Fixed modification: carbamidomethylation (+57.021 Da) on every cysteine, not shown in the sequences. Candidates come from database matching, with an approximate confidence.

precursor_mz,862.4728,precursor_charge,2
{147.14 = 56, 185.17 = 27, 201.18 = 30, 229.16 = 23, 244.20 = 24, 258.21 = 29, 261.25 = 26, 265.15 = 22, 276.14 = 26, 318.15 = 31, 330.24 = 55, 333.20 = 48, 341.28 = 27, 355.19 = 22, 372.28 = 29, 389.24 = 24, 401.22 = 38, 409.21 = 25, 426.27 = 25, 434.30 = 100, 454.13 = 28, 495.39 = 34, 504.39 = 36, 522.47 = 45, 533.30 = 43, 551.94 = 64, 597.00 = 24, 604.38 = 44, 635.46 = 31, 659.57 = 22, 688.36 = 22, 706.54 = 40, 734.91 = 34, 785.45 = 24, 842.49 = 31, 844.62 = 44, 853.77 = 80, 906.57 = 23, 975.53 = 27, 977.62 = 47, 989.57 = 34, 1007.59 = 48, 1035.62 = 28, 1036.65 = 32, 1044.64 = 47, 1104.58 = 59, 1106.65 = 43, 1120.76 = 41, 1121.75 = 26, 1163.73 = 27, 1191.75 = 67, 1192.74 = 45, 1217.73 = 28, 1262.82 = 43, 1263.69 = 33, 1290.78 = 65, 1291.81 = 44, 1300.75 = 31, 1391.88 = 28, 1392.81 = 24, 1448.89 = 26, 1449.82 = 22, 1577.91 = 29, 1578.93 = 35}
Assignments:
ion	m/z
y1+	147.14
b1+	185.17
y2-H2O+	258.21
y2+	276.14
y3+	333.20
y4+	434.30
b8++	504.39
y5+	533.30
y6+	604.38
b5+	688.36
p-H2O++	853.77
b7+	906.57
b8-H2O+	989.57
b8+	1007.59
y10+	1036.65
b9+	1120.76
b9+ 13C	1121.75
a10+	1163.73
b10+	1191.75
b10+ 13C	1192.74
b11+	1290.78
b11+ 13C	1291.81
b12+	1391.88
b12+ 13C	1392.81
b13+	1448.89
b13+ 13C	1449.82
b14+	1577.91
b14+ 13C	1578.93
Leading candidate: [Formyl]-RVIQYFATIAVTGEK (0.40) / none of these (0.60)
Observed mass: 1722.931 Da

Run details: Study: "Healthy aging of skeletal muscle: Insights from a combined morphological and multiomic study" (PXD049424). Taxonomy: Homo sapiens. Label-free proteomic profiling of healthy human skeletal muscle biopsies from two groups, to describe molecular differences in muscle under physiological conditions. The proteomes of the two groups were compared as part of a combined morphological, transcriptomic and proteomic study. Sample conditions: material: skeletal muscle biopsy; clinical group: healthy (no neuromuscular disorder); extract: whole tissue protein lysate, tryptic digest. Digestion of the proteins employed trypsin. The fragmentation method was HCD, and the measurements were made on Orbitrap Fusion Lumos. Expect fragment mass errors of up to 0.5 m/z.